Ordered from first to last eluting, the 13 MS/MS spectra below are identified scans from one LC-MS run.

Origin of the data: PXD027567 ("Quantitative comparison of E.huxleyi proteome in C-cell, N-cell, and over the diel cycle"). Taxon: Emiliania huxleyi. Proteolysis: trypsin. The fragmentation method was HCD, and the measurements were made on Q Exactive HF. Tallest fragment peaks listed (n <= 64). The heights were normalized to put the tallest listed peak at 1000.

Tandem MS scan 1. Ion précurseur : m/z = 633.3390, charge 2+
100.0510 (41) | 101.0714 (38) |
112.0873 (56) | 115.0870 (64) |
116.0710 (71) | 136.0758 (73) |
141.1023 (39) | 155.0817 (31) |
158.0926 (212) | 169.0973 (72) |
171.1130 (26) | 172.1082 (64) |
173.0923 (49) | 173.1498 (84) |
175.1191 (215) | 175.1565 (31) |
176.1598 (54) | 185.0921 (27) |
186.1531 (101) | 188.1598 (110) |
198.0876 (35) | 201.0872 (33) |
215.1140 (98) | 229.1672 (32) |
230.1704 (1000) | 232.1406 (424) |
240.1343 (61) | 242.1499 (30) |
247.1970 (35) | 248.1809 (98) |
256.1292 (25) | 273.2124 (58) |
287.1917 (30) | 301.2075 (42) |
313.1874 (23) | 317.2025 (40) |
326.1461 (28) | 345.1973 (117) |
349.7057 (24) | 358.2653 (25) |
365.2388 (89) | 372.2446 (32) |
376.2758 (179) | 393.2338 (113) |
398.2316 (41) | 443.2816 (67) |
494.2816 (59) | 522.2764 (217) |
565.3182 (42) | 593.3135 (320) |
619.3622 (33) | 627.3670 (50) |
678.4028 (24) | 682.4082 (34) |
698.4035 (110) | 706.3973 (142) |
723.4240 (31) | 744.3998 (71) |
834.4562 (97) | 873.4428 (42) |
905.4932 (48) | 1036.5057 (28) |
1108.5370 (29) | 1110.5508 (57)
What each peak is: whole tag at 230.1704, y2 at 232.1406, b3 at 593.3135, b2 at 522.2764, y1 at 175.1191, y1-17 at 158.0926, b4 at 706.3973, b1 at 393.2338, y2-17 at 215.1140, b5 at 834.4562, a1 at 365.2388, Imm-Y at 136.0758, y7 at 744.3998, a2 at 494.2816, Imm-R-17 at 112.0873, b6 at 905.4932, y8 at 873.4428, a3 at 565.3182, Imm-Q at 101.0714, a4 at 678.4028, internal-ALQ at 313.1874
Potential peptides:
1. [TMT6plex]-YEALQAEGR - 99%
Bond coverage: 8 of 8 | Neutral mass: 1264.663 Da

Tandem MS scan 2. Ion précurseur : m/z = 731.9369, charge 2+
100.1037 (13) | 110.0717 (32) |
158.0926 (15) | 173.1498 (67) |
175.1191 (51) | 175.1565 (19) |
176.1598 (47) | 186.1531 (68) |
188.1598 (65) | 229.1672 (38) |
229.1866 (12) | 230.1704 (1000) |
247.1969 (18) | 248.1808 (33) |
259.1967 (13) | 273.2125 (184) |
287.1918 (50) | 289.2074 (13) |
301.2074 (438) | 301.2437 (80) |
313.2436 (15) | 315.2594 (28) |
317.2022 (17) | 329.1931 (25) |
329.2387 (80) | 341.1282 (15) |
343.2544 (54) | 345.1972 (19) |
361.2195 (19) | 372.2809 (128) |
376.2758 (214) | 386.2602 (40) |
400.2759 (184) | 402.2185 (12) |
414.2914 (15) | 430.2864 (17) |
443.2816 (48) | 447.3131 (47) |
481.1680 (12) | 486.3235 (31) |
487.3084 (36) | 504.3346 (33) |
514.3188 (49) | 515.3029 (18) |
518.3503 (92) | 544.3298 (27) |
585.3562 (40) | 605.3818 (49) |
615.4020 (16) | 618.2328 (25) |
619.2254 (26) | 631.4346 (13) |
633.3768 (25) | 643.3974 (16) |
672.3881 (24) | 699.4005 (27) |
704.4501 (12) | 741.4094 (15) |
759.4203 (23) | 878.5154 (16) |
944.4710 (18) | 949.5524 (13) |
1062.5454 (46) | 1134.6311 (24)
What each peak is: whole tag at 230.1704, y1 at 376.2758, a1 at 301.2437, b1 at 329.2387, y3 at 605.3818, b4 at 514.3188, b3 at 443.2816, b5 at 585.3562, b2 at 386.2602, y2-17 at 487.3084, y2 at 504.3346, y2-18 at 486.3235, y10 at 1134.6311, b6 at 672.3881, b7 at 759.4203, y6 at 878.5154, b7-18 at 741.4094, y7 at 949.5524, y4 at 704.4501
Potential peptides:
1. [TMT6plex]-VGGAASSVTQK[TMT6plex] - 99%
Bond coverage: 10 of 10 | Source protein: RNA helicase (EHUX00137_LOCUS41801, A0A7S3TP18) | Neutral mass: 1461.859 Da

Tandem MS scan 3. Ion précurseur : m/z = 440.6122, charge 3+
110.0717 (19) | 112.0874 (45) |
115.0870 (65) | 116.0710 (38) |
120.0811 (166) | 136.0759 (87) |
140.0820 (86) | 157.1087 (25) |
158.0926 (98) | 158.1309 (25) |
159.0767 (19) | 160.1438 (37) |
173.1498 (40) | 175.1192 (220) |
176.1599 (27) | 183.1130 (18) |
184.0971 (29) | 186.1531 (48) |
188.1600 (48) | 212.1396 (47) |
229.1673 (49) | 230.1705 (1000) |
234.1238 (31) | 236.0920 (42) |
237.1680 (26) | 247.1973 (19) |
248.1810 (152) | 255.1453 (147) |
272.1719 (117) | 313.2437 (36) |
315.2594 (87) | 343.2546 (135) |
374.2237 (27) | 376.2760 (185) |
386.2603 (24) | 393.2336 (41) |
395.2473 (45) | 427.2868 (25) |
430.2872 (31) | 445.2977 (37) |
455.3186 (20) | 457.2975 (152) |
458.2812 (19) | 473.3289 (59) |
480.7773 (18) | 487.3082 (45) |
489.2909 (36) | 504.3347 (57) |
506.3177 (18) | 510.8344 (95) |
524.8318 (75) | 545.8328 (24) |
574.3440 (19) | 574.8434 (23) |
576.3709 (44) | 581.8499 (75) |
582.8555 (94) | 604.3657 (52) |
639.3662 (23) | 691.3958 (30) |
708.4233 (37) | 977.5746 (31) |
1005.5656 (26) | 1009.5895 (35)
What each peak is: whole tag at 230.1705, y1 at 175.1192, Imm-F at 120.0811, b2 at 457.2975, y2-17 at 255.1453, b1 at 343.2546, y2 at 272.1719, y1-17 at 158.0926, a1 at 315.2594, b5^2+ at 524.8318, b3 at 604.3657, Imm-R-17 at 112.0874, a3 at 576.3709, y6^2+ at 489.2909, y6 at 977.5746, b4 at 691.3958, y1-18 at 157.1087, y6-17^2+ at 480.7773
Potential peptides:
1. [TMT6plex]-INFSK[TMT6plex]PR - 99%
Bond coverage: 6 of 6 | Neutral mass: 1318.815 Da

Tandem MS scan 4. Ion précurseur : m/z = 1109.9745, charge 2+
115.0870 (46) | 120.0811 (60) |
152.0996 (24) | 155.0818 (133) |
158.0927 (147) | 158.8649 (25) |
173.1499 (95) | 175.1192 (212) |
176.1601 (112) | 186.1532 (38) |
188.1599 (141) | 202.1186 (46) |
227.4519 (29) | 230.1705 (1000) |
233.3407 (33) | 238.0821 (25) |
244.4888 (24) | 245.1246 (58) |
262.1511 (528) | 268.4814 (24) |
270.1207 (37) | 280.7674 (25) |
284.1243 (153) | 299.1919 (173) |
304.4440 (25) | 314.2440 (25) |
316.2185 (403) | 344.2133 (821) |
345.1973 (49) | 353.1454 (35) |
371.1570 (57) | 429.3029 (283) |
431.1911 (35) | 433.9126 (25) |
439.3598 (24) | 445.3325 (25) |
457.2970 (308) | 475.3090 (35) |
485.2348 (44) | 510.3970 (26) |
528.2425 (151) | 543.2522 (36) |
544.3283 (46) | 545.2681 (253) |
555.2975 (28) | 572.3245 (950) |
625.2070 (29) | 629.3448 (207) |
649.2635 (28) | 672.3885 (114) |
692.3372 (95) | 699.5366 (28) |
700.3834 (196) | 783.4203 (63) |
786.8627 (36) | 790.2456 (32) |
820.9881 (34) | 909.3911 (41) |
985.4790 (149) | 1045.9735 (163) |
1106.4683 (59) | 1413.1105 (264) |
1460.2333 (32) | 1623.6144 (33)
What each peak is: whole tag at 230.1705, b3 at 572.3245, b1 at 344.2133, y2 at 262.1511, a1 at 316.2185, b2 at 457.2970, a2 at 429.3029, y5 at 545.2681, y1 at 175.1192, b4 at 629.3448, b5 at 700.3834, internal-PGE at 284.1243, y5-17 at 528.2425, b8-64 at 985.4790, y1-17 at 158.0927, internal-PG at 155.0818, a5 at 672.3885, y6 at 692.3372, b6-64 at 783.4203, Imm-F at 120.0811, y10-64 at 1106.4683, y2-17 at 245.1246, internal-PGES at 371.1570, a3 at 544.3283, y8 at 909.3911, y4-17 at 431.1911, b3-17 at 555.2975
Potential peptides:
1. [TMT6plex]-NLDGAM[Oxidation]SDM[Oxidation]NGC[Carbamidomethyl]FPGESR - 99%
Bond coverage: 10 of 17 | Neutral mass: 2217.934 Da

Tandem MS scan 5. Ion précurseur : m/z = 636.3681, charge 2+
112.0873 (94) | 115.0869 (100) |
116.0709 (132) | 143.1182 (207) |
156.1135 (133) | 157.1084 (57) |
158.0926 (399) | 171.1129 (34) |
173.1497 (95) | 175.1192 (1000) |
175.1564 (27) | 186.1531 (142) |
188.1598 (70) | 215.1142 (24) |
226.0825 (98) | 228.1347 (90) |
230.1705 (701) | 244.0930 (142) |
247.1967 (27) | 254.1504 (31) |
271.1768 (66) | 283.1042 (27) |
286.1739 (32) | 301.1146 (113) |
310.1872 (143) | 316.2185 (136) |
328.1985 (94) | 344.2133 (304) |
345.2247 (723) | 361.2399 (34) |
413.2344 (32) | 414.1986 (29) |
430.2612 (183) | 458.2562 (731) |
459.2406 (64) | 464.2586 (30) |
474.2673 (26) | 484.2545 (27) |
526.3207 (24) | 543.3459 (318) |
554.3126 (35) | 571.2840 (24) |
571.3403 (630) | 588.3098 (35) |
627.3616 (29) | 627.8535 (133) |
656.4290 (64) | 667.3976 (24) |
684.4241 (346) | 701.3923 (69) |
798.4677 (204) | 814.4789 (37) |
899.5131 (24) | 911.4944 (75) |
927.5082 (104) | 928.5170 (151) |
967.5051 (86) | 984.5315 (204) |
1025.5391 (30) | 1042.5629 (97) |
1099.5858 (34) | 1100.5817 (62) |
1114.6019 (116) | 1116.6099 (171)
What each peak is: y1 at 175.1192, b2 at 458.2562, y3 at 345.2247, whole tag at 230.1705, b3 at 571.3403, y1-17 at 158.0926, b4 at 684.4241, a3 at 543.3459, b1 at 344.2133, internal-GI-28 at 143.1182, b7 at 984.5315, b5 at 798.4677, a2 at 430.2612, y8 at 928.5170, internal-NE at 244.0930, a1 at 316.2185, parent-17^2+ at 627.8535, internal-NEG at 301.1146, b6 at 927.5082, internal-NE-18 at 226.0825, Imm-R-17 at 112.0873, y3-17 at 328.1985, internal-NL at 228.1347, b7-17 at 967.5051, y8-17 at 911.4944, y6 at 701.3923, y2-17 at 271.1768, a4 at 656.4290, y1-18 at 157.1084, y7 at 814.4789, y5 at 588.3098, b3-17 at 554.3126, internal-GI at 171.1129, internal-LNEG at 414.1986, parent-18^2+ at 627.3616, internal-NEG-18 at 283.1042, y4 at 474.2673, b4-17 at 667.3976, y5-17 at 571.2840, a6 at 899.5131
Potential peptides:
1. [TMT6plex]-NNLLNEGIR - 99%
Bond coverage: 8 of 8 | Source protein: Photosystem II D2 protein (psbD, Q4G395) | Neutral mass: 1270.722 Da

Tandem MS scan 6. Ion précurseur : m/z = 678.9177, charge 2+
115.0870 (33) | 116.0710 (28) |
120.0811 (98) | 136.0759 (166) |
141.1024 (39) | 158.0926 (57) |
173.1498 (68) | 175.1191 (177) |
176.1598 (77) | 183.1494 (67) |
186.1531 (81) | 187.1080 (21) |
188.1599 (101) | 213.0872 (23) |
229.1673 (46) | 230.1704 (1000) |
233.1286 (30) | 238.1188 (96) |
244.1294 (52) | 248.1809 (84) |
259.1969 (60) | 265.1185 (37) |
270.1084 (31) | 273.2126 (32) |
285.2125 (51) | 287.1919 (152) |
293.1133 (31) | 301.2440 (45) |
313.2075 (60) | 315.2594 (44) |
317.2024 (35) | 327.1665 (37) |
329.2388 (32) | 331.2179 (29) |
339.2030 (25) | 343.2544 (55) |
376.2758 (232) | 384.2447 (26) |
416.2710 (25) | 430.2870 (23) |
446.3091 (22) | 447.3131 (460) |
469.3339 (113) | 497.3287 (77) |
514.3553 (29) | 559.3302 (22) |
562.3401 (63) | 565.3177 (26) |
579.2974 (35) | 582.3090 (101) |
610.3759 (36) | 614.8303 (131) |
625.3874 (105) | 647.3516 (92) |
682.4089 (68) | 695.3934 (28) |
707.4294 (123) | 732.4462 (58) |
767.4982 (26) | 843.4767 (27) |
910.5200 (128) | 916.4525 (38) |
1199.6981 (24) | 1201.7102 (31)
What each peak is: whole tag at 230.1704, y2 at 447.3131, y1 at 376.2758, b1 at 287.1919, b7 at 910.5200, a3 at 469.3339, b4 at 625.3874, b3 at 497.3287, b5 at 682.4089, y3 at 562.3401, a1 at 259.1969, y5 at 732.4462, y6-17 at 843.4767, b2 at 384.2447, internal-PIQ at 339.2030, y2-17 at 430.2870
Potential peptides:
1. [TMT6plex]-GPIQGIDAK[TMT6plex] - 99%
Bond coverage: 8 of 8 | Neutral mass: 1355.821 Da

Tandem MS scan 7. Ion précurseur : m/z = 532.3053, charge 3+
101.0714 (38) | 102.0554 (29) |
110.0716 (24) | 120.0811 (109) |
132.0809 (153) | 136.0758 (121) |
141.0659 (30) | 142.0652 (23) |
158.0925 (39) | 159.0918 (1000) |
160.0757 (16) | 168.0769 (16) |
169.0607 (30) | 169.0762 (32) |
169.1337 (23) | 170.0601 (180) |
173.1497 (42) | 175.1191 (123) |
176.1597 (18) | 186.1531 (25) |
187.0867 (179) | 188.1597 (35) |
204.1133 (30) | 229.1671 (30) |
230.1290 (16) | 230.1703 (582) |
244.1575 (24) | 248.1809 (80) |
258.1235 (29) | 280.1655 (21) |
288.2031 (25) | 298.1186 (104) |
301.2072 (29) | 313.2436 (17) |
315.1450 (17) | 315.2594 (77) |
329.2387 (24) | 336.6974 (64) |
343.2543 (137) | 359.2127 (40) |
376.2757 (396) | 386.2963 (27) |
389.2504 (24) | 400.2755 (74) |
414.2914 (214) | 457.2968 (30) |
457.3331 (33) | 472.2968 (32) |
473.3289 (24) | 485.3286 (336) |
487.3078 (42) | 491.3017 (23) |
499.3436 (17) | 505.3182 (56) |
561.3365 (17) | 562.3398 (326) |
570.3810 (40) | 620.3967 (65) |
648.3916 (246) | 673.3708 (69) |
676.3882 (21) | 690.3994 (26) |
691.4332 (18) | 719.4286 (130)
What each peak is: Imm-W at 159.0918, whole tag at 230.1703, y1 at 376.2757, b3 at 485.3286, y3 at 562.3398, b4 at 648.3916, b2 at 414.2914, b1 at 343.2543, b5 at 719.4286, Imm-Y at 136.0758, a1 at 315.2594, y4-17 at 673.3708, a4 at 620.3967, y4-18^2+ at 336.6974, y2 at 505.3182, y2-18 at 487.3078, Imm-Q at 101.0714, a3 at 457.3331, Imm-E at 102.0554, internal-AW at 258.1235, a2 at 386.2963, y4 at 690.3994, y2-18^2+ at 244.1575, a5 at 691.4332, internal-WQ at 315.1450, internal-AW-28 at 230.1290
Potential peptides:
1. [TMT6plex]-IAAYAWQGEK[TMT6plex] - 99%
Bond coverage: 9 of 9 | Source protein: Amine oxidase (EHUX00137_LOCUS34661, A0A7S3WW15) | Neutral mass: 1593.894 Da

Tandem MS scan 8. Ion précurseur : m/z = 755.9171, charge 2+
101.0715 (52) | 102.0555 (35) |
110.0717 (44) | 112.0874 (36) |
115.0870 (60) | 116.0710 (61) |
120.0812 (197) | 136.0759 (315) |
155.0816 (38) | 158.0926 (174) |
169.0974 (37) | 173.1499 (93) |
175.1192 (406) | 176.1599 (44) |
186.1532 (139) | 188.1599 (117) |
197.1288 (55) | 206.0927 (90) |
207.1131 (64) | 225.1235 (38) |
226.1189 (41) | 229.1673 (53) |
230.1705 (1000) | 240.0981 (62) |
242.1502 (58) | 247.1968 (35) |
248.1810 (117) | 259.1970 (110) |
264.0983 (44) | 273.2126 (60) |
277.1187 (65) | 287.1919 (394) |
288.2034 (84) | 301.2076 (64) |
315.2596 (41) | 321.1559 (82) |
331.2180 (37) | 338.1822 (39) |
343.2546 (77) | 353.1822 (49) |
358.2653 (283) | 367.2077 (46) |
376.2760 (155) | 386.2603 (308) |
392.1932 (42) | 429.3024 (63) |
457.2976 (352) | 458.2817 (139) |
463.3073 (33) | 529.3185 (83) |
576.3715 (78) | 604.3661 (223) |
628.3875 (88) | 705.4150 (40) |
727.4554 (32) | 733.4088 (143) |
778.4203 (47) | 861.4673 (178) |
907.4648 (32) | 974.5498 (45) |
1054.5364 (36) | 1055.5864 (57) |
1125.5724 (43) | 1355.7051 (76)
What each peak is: whole tag at 230.1705, y1 at 175.1192, b1 at 287.1919, b3 at 457.2976, Imm-Y at 136.0759, b2 at 386.2603, a2 at 358.2653, b4 at 604.3661, Imm-F at 120.0812, b6 at 861.4673, y1-17 at 158.0926, b5 at 733.4088, a1 at 259.1970, y2-17 at 321.1559, a4 at 576.3715, internal-FE at 277.1187, a3 at 429.3024, internal-QL at 242.1502, Imm-Q at 101.0715, y6 at 778.4203, b7 at 974.5498, y9 at 1125.5724, y3-17 at 392.1932, a5 at 705.4150, y2 at 338.1822, Imm-R-17 at 112.0874, y8 at 1054.5364, Imm-E at 102.0555, y7 at 907.4648
Potential peptides:
1. [TMT6plex]-GVAFEQLQAYR - 99%
Bond coverage: 9 of 10 | Neutral mass: 1509.820 Da

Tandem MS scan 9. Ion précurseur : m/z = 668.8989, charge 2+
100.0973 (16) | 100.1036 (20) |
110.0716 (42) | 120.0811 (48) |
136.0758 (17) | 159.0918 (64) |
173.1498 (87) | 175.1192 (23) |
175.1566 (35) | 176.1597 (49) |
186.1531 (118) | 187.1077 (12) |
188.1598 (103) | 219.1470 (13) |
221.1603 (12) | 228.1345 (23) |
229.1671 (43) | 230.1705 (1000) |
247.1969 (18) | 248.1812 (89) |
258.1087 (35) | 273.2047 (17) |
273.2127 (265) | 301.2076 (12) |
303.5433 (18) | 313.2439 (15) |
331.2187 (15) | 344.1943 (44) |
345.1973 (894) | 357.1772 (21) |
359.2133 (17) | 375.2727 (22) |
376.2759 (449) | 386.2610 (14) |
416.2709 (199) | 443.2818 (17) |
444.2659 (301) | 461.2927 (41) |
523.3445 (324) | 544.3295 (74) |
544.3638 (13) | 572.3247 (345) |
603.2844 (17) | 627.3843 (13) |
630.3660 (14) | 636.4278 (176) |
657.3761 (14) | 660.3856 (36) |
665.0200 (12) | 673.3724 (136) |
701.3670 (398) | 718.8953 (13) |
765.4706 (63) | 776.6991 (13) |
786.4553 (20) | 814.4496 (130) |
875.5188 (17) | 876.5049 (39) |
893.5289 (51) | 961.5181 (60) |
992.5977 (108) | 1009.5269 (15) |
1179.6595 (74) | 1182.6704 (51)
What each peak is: whole tag at 230.1705, b1 at 345.1973, y1 at 376.2759, b4 at 701.3670, b3 at 572.3247, y2 at 523.3445, b2 at 444.2659, a2 at 416.2709, y3 at 636.4278, a4 at 673.3724, b5 at 814.4496, y6 at 992.5977, a3 at 544.3295, y4 at 765.4706, b6 at 961.5181, y5 at 893.5289, Imm-F at 120.0811, y5-17 at 876.5049, parent-17^2+ at 660.3856, internal-QE at 258.1087, internal-VQ at 228.1345, internal-VQE at 357.1772, a5 at 786.4553, y5-18 at 875.5188
Potential peptides:
1. [TMT6plex]-DVQEIFK[TMT6plex] - 99%
Bond coverage: 6 of 6 | Neutral mass: 1335.783 Da

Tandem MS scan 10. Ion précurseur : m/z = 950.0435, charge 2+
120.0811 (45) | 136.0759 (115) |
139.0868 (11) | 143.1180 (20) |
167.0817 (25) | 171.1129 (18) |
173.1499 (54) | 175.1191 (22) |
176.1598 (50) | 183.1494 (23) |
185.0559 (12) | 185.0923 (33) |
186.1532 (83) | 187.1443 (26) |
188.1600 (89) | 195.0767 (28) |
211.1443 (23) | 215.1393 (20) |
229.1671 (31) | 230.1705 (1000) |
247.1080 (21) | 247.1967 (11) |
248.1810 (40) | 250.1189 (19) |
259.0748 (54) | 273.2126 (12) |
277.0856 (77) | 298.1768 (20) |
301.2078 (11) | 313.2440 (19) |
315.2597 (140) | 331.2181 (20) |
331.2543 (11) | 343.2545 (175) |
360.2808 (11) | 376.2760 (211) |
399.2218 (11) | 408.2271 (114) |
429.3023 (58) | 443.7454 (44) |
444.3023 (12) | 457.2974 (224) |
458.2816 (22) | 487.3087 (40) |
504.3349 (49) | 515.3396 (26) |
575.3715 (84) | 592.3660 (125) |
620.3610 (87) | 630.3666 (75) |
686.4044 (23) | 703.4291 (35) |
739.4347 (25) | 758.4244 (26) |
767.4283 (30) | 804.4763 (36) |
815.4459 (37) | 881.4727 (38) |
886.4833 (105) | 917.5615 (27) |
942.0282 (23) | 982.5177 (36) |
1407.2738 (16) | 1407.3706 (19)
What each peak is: whole tag at 230.1705, b2 at 457.2974, y1 at 376.2760, b1 at 343.2545, a1 at 315.2597, a3 at 592.3660, Imm-Y at 136.0759, b3 at 620.3610, y3 at 575.3715, a2 at 429.3023, y2 at 504.3349, Imm-F at 120.0811, y2-17 at 487.3087, b5 at 881.4727, y5 at 804.4763, b6 at 982.5177, y4 at 703.4291, b4 at 767.4283, y6 at 917.5615, a4 at 739.4347, y4-17 at 686.4044
Potential peptides:
1. [TMT6plex]-LNYFNTLTQAQK[TMT6plex] - 99%
Bond coverage: 11 of 11 | Neutral mass: 1898.072 Da

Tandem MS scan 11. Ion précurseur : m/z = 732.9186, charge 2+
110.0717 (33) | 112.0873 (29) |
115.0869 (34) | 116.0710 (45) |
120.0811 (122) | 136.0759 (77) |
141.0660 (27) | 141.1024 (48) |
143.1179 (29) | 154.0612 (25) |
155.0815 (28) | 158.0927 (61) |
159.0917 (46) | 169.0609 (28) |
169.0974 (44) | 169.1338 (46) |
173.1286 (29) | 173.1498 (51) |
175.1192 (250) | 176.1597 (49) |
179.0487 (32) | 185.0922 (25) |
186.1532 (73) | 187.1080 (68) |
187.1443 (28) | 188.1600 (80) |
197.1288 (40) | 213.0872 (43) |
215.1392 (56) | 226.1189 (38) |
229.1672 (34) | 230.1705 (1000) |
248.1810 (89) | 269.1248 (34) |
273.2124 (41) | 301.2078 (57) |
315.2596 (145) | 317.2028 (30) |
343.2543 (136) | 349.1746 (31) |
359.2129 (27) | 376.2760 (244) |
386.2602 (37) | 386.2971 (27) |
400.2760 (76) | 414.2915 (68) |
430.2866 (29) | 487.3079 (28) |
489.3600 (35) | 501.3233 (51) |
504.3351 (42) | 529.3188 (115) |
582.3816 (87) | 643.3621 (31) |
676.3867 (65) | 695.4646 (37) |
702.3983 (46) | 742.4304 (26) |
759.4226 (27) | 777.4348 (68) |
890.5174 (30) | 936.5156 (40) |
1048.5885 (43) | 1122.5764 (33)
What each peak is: whole tag at 230.1705, y1 at 175.1192, a1 at 315.2596, b1 at 343.2543, Imm-F at 120.0811, b3 at 529.3188, b2 at 400.2760, b5 at 777.4348, b4 at 676.3867, y1-17 at 158.0927, a3 at 501.3233, b8 at 1048.5885, y8 at 936.5156, y10 at 1122.5764, b6 at 890.5174, Imm-R-17 at 112.0873, b5-18 at 759.4226
Potential peptides:
1. [TMT6plex]-LGEFTITGIER - 99%
Bond coverage: 8 of 10 | Source protein: Heat shock protein 70 (EMIHUDRAFT_311681, R1DQM3) | Neutral mass: 1463.823 Da

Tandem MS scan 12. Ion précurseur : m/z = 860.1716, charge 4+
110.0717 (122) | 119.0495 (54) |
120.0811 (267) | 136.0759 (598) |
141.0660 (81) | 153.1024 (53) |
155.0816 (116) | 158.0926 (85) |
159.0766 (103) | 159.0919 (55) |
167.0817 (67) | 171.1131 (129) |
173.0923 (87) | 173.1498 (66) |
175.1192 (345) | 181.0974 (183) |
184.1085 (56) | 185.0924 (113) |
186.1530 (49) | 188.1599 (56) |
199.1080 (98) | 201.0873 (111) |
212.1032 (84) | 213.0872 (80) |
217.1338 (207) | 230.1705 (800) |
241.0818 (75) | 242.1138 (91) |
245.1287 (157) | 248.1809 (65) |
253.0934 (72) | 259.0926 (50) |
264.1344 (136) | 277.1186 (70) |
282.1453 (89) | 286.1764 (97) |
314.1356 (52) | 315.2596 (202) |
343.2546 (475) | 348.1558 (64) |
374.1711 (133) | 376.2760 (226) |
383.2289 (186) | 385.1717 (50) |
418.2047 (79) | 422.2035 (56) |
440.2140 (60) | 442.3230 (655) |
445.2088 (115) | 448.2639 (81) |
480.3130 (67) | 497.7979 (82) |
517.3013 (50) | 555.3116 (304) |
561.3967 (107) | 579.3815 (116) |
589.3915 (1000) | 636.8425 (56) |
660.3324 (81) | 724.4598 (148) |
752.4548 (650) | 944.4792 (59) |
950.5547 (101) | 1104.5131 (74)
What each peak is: b3 at 589.3915, whole tag at 230.1705, b2 at 442.3230, b4 at 752.4548, Imm-Y at 136.0759, b1 at 343.2546, y1 at 175.1192, Imm-F at 120.0811, internal-PF-28 at 217.1338, a1 at 315.2596, internal-PT-18 at 181.0974, internal-PF at 245.1287, a4 at 724.4598, internal-EPF at 374.1711, internal-AV at 171.1131, Imm-H at 110.0717, internal-TA-18 at 155.0816, internal-PFEA at 445.2088, internal-AE at 201.0873, a3 at 561.3967, internal-TG at 159.0766, b6 at 950.5547, internal-PT at 199.1080, internal-TA at 173.0923, y1-17 at 158.0926, internal-TG-18 at 141.0660, y5 at 660.3324, y3 at 418.2047, internal-EE-18 at 241.0818, y10 at 1104.5131, internal-HD at 253.0934, internal-FE at 277.1186, internal-FEA at 348.1558, y9 at 944.4792, internal-EE at 259.0926
Potential peptides:
1. [TMT6plex]-IVFYPTTGTAEEPFEAVHDC[Carbamidomethyl]GAGVIEQDR - 90%
Bond coverage: 10 of 28 | Source protein: Uncharacterized protein (EMIHUDRAFT_240483, R1CII6) | Neutral mass: 3436.657 Da

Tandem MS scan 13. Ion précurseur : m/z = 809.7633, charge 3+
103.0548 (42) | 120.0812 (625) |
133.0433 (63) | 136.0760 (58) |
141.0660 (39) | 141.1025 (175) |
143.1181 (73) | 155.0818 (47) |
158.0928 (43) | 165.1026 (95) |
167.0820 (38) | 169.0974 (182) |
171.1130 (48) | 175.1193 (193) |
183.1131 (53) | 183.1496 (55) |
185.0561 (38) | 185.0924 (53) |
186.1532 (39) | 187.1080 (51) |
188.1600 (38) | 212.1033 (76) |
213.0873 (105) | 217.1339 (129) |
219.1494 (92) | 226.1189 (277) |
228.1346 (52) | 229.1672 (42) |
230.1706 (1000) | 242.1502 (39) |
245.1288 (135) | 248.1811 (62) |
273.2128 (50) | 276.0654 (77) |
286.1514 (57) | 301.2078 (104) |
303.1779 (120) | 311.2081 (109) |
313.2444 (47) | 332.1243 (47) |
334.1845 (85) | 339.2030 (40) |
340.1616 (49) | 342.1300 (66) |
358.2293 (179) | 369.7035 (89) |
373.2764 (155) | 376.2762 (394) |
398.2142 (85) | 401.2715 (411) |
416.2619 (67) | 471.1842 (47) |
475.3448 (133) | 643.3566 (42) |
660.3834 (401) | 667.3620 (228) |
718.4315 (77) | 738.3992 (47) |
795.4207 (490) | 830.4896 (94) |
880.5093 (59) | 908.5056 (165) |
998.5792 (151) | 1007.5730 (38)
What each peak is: whole tag at 230.1706, Imm-F at 120.0812, b7 at 795.4207, y5 at 660.3834, internal-PAG at 226.1189, b5 at 667.3620, y1 at 175.1193, b2 at 358.2293, b8 at 908.5056, y9 at 998.5792, y2 at 303.1779, b1 at 301.2078, y7 at 830.4896, y3 at 416.2619, Imm-C(cam) at 133.0433, a8 at 880.5093, y2-17 at 286.1514, a1 at 273.2128, b6 at 738.3992, y1-17 at 158.0928, y5-17 at 643.3566, internal-PAGL at 339.2030, internal-AGI at 242.1502, b9 at 1007.5730
Potential peptides:
1. [TMT6plex]-AGPPDAGIVFC[Carbamidomethyl]DPAGLPFIQR - 99%
Bond coverage: 13 of 20 | Source protein: Macro domain-containing protein (EMIHUDRAFT_453465, R1CVJ0) | Neutral mass: 2426.268 Da